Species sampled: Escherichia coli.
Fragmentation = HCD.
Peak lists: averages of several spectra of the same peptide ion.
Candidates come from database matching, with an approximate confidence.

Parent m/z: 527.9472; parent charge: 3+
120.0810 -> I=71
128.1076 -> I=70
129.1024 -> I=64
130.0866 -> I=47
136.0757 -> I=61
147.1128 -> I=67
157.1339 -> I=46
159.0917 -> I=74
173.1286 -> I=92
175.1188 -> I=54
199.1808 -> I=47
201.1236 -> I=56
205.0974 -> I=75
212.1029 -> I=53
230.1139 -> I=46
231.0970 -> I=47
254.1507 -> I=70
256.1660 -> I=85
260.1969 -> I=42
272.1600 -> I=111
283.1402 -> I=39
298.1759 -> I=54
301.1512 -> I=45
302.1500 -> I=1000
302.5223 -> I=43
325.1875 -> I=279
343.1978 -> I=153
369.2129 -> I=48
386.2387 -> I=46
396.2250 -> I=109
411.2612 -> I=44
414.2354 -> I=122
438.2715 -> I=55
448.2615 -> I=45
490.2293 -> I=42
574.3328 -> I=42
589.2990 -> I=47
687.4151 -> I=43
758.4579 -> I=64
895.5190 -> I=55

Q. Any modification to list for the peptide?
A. None.

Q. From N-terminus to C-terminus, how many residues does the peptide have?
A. It has 14 residues.

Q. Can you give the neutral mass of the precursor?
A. With 1.00728 as the proton mass, (m/z − 1.00728) × 3 = 1580.820 Da.

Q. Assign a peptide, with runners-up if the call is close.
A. VTEEDIHALAGWLK
Probability: 0.99

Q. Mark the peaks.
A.
mz,ion
129.1024,y1-H2O
130.0866,y1-NH3
147.1128,y1
159.0917,immonium W
173.1286,a2
201.1236,b2
260.1969,y2
448.2615,y8++
574.3328,y5
687.4151,y6
758.4579,y7
895.5190,y8

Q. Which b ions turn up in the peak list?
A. b2.